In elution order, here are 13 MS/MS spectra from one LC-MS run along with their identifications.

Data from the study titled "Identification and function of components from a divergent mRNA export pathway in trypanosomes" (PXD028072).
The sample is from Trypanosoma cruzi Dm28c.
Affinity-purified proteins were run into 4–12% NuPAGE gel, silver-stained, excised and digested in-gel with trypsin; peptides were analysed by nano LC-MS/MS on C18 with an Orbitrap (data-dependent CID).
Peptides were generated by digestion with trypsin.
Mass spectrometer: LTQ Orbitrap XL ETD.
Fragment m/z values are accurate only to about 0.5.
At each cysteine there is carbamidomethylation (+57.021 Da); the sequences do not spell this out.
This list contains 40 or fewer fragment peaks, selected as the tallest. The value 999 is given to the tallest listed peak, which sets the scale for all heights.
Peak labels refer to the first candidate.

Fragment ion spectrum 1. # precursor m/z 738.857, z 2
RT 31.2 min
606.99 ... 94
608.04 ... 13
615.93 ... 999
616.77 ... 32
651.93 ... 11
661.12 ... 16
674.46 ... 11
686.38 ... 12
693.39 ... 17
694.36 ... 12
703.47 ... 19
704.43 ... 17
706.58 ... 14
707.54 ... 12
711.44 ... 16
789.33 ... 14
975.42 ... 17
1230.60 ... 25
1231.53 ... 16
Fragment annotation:
1230.60 y11
615.93 y11^2
606.99 y11-H2O^2
1231.53 y11 13C
Likeliest peptide: FVPGTGEQTQEQR (probable)
Modifications: none
Bonds covered: 1 of 12
Neutral mass: 1475.699 Da

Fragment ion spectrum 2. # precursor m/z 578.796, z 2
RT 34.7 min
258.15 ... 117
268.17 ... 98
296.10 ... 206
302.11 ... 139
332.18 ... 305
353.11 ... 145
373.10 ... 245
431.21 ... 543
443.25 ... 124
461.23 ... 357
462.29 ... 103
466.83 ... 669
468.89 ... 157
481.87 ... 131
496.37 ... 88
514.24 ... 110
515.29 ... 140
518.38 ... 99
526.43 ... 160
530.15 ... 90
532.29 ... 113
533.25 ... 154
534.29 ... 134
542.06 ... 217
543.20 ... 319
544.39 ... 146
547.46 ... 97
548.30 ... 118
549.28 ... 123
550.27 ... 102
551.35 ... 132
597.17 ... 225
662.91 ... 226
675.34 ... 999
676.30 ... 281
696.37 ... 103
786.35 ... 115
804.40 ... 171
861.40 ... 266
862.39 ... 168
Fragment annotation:
332.18 y3
461.23 y4
675.34 y6
804.40 y7
861.40 y8
431.21 y8^2
466.83 y9^2
296.10 b3
353.11 b4
597.17 b6
696.37 b7
258.15 y2-NH3
443.25 y4-H2O
786.35 y7-H2O
268.17 a3
462.29 y4 13C
676.30 y6 13C
862.39 y8 13C
Likeliest peptide: [-17.0265]-QLAGEDVEGKK (secure)
Modifications: cyclisation to pyroglutamate on the N-terminus
Bonds covered: 7 of 10
Neutral mass: 1155.577 Da

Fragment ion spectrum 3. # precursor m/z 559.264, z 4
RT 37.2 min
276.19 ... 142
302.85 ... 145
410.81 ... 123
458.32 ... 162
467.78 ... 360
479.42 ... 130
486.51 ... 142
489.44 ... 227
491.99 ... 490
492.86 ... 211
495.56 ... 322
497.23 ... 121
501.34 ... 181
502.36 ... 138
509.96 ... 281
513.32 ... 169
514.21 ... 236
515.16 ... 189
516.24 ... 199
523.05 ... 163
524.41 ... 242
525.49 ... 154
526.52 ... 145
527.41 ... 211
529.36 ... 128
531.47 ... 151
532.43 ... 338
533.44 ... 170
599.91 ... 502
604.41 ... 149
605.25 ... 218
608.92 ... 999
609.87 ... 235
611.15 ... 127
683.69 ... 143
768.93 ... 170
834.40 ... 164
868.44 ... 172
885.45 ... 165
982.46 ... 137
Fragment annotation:
276.19 y2
491.99 y4
605.25 y5
834.40 y7
509.96 y9^2
604.41 b5
302.85 b5^2
608.92 b10^2
467.78 b12^3
599.91 b10-H2O^2
492.86 y4 13C
Likeliest peptide: HSIEHFSYSQPSTQLSEEK (probable)
Modifications: none
Bonds covered: 6 of 18
Neutral mass: 2233.027 Da

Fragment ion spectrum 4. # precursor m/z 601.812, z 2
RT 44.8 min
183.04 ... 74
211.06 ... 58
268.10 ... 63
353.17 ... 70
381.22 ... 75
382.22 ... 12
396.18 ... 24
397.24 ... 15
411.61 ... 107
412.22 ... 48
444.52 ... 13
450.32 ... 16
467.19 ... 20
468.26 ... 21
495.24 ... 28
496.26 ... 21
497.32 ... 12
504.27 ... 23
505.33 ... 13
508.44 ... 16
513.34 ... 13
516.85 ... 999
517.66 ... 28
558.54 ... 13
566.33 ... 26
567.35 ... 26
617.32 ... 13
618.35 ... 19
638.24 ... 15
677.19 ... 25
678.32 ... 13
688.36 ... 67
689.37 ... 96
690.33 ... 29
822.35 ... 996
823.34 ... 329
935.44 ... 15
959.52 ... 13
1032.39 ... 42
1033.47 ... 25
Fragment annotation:
822.35 y7
411.61 y7^2
468.26 y8^2
1032.39 y9
516.85 y9^2
268.10 b3
381.22 b4
353.17 a4
382.22 b4 13C
823.34 y7 13C
1033.47 y9 13C
Likeliest peptide: GLPIPSENGYR (probable)
Modifications: none
Bonds covered: 3 of 10
Neutral mass: 1201.609 Da

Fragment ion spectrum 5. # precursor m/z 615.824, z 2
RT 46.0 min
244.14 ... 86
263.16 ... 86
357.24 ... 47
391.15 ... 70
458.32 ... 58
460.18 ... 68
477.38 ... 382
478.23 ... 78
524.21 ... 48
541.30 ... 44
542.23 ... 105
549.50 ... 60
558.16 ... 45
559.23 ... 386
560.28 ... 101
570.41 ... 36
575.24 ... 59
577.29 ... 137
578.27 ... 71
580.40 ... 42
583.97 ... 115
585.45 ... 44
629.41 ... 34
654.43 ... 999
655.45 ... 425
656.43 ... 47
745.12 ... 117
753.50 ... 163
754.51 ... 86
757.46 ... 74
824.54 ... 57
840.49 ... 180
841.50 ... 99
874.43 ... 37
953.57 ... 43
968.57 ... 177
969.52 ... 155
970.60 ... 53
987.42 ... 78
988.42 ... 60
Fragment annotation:
244.14 y2
357.24 y3
458.32 y4
654.43 y6
753.50 y7
840.49 y8
968.57 y9
263.16 b2
391.15 b3
577.29 b5
874.43 b8
987.42 b9
460.18 b4-H2O
559.23 b5-H2O
560.28 b5-H2O 13C
655.45 y6 13C
754.51 y7 13C
841.50 y8 13C
988.42 b9 13C
Likeliest peptide: DM[+15.9949]QSVPVTLPK (secure)
Modifications: oxidation on M2
Bonds covered: 7 of 10
Neutral mass: 1229.633 Da

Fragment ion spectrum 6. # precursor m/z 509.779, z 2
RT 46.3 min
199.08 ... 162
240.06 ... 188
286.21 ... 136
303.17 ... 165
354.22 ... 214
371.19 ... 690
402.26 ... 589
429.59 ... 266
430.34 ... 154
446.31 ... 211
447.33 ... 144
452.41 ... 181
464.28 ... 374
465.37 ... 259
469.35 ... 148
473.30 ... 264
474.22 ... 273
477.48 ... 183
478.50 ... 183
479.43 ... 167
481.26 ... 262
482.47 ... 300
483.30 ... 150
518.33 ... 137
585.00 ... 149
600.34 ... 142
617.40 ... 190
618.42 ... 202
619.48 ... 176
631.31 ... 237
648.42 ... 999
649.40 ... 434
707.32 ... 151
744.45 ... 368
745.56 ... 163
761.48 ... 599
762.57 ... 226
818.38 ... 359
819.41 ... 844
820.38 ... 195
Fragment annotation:
303.17 y2
402.26 y3
648.42 y5
761.48 y6
371.19 b3
518.33 b4
617.40 b5
744.45 y6-NH3
240.06 b2-H2O
649.40 y5 13C
745.56 y6-NH3 13C
762.57 y6 13C
Likeliest peptide: CPLFVVQR (secure)
Modifications: only the fixed ones
Bonds covered: 5 of 7
Neutral mass: 1017.543 Da

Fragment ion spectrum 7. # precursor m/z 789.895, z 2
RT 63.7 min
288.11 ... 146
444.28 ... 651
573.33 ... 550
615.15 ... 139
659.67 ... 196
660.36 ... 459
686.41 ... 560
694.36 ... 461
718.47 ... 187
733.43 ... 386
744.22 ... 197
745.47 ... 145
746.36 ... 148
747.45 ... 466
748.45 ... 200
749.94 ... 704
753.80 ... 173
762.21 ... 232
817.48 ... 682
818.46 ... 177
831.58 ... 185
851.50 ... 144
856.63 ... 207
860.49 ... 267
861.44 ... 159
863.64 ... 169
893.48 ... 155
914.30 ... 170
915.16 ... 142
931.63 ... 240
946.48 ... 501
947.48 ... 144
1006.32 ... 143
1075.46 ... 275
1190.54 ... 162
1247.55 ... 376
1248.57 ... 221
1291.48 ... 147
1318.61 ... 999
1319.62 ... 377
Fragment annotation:
288.11 y2
444.28 y4
573.33 y5
686.41 y6
817.48 y7
946.48 y8
1075.46 y9
1190.54 y10
1247.55 y11
1318.61 y12
733.43 y13^2
762.21 b7
893.48 b8
1006.32 b9
1291.48 b12
744.22 b7-H2O
615.15 b6-H2O or y11-H2O^2
818.46 y7 13C
947.48 y8 13C
1248.57 y11 13C
1319.62 y12 13C
Likeliest peptide: IFAGDEEMLEGVLR (secure)
Modifications: none
Bonds covered: 11 of 13
Neutral mass: 1577.775 Da

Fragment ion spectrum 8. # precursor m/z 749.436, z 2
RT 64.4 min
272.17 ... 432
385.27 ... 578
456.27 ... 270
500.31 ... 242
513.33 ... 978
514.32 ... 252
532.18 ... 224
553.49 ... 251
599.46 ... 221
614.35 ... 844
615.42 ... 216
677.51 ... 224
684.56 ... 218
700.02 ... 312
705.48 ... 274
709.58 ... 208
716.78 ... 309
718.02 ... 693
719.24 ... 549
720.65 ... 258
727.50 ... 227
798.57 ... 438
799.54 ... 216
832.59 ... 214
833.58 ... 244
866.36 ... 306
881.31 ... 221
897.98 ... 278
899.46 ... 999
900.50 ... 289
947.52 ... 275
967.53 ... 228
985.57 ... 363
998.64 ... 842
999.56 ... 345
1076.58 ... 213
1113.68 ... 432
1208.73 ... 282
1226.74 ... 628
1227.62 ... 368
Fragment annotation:
272.17 y2
385.27 y3
456.27 y4
513.33 y5
614.35 y6
727.50 y7
798.57 y8
899.46 y9
998.64 y10
500.31 b5
599.46 b6
985.57 b10
1113.68 b12
1226.74 b13
967.53 b10-H2O
1208.73 b13-H2O
514.32 y5 13C
615.42 y6 13C
799.54 y8 13C
900.50 y9 13C
999.56 y10 13C
1227.62 b13 13C
Likeliest peptide: LAESVVTALTGALPR (secure)
Modifications: none
Bonds covered: 9 of 14
Neutral mass: 1496.857 Da

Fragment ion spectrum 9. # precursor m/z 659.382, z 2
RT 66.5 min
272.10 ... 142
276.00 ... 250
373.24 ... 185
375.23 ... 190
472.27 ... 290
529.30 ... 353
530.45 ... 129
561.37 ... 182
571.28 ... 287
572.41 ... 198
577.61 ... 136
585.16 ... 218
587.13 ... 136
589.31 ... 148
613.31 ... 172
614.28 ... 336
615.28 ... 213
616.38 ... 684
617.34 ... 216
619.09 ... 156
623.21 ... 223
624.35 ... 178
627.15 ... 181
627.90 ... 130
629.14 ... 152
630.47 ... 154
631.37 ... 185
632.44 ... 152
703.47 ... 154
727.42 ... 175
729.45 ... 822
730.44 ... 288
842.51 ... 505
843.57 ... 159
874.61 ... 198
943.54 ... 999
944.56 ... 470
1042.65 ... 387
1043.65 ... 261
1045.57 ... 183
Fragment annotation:
529.30 y4
616.38 y5
729.45 y6
842.51 y7
943.54 y8
472.27 y8^2
1042.65 y9
276.00 b3
375.23 b4
589.31 b6
571.28 b6-H2O
530.45 y4 13C
617.34 y5 13C
730.44 y6 13C
843.57 y7 13C
944.56 y8 13C
1043.65 y9 13C
Likeliest peptide: M[+15.9949]GAVTILSQLLR (secure)
Modifications: oxidation on M1
Bonds covered: 6 of 11
Neutral mass: 1316.749 Da

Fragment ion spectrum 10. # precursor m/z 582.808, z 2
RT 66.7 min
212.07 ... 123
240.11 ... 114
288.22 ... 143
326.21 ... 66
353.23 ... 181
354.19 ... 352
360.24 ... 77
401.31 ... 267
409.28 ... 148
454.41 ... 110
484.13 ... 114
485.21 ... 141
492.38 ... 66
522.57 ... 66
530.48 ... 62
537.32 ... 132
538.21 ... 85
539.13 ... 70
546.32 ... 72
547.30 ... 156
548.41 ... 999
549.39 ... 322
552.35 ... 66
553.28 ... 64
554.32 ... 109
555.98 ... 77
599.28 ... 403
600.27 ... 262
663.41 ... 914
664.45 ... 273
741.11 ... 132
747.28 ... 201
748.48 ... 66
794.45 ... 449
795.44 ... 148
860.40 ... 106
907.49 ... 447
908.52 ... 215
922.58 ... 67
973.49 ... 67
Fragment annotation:
288.22 y2
401.31 y3
548.41 y4
663.41 y5
794.45 y6
907.49 y7
454.41 y7^2
240.11 b2-H2O
353.23 b3-H2O
354.19 b3-NH3
485.21 b4-NH3
599.28 b5-H2O
747.28 b6-NH3
860.40 b7-NH3
973.49 b8-NH3
549.39 y4 13C
664.45 y5 13C
748.48 b6-NH3 13C
795.44 y6 13C
908.52 y7 13C
Likeliest peptide: QELMDFLLR (secure)
Modifications: none
Bonds covered: 6 of 8
Neutral mass: 1163.601 Da

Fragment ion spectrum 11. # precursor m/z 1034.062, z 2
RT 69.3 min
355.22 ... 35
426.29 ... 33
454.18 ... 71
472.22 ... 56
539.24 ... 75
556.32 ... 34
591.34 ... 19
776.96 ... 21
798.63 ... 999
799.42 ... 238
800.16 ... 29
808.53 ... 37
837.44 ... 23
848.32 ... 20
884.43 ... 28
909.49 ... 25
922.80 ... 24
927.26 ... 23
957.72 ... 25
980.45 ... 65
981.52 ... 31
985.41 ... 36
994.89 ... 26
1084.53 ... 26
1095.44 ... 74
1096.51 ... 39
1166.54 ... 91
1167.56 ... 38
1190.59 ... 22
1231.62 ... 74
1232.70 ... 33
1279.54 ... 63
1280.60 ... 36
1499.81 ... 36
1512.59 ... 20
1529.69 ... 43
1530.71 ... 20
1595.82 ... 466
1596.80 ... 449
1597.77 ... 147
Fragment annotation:
884.43 y8
985.41 y9
1084.53 y10
1231.62 y11
1595.82 y15
798.63 y15^2
927.26 y18^2
472.22 b5
355.22 b4-H2O
454.18 b5-H2O
1166.54 b12-NH3
808.53 a9
1167.56 b12-NH3 13C
1232.70 y11 13C
1596.80 y15 13C
Likeliest peptide: TLSAVPPAVFVTGSTFTFPK (probable)
Modifications: none
Bonds covered: 6 of 19
Neutral mass: 2066.109 Da

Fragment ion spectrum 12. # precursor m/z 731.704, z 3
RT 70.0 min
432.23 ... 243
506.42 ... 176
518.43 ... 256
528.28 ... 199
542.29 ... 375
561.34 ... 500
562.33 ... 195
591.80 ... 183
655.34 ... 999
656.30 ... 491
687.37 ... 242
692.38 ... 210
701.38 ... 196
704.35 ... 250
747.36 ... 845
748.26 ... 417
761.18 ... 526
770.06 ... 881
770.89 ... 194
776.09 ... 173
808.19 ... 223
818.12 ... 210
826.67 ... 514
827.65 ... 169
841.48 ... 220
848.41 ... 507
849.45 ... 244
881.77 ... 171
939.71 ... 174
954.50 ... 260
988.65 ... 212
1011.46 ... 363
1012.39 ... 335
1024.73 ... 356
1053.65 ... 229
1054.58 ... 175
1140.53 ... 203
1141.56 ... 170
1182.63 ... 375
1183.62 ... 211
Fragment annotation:
432.23 y4
561.34 y5
747.36 y6
848.41 y7
1011.46 y8
506.42 y8^2
1140.53 y9
770.06 y13^2
826.67 y14^2
542.29 b5
655.34 b6
954.50 b9
1053.65 b10
1182.63 b11
591.80 b11^2
988.65 b17^2
518.43 b10-H2O^2
562.33 y5 13C
656.30 b6 13C
748.26 y6 13C
849.45 y7 13C
1054.58 b10 13C
1141.56 y9 13C
1183.62 b11 13C
Likeliest peptide: LGELELPTTVEYTWEDVAK (secure)
Modifications: none
Bonds covered: 10 of 18
Neutral mass: 2192.090 Da

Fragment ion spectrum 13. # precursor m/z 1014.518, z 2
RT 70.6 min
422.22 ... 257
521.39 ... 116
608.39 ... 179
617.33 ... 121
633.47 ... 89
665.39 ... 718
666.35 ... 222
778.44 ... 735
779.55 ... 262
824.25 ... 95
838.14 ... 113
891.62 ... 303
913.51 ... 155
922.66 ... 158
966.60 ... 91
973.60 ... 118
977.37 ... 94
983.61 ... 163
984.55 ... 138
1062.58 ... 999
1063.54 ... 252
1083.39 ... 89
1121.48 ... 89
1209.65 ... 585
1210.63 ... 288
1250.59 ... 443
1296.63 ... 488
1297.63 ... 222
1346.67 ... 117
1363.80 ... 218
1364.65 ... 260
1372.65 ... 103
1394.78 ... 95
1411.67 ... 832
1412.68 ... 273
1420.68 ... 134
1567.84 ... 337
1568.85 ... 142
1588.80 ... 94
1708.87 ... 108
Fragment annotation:
422.22 y4
521.39 y5
608.39 y6
665.39 y7
778.44 y8
891.62 y9
1062.58 y11
1209.65 y12
1296.63 y13
1411.67 y14
1567.84 y16
922.66 y18^2
617.33 b6
966.60 b9
1250.59 b12
1363.80 b13
1420.68 b14
1394.78 y14-NH3
913.51 y18-H2O^2
1346.67 b13-NH3
1588.80 b16-H2O
666.35 y7 13C
779.55 y8 13C
1063.54 y11 13C
1210.63 y12 13C
1297.63 y13 13C
1412.68 y14 13C
1568.85 y16 13C
Likeliest peptide: IAFEGVDSFGNILGSVTSSK (secure)
Modifications: none
Bonds covered: 12 of 19
Neutral mass: 2027.021 Da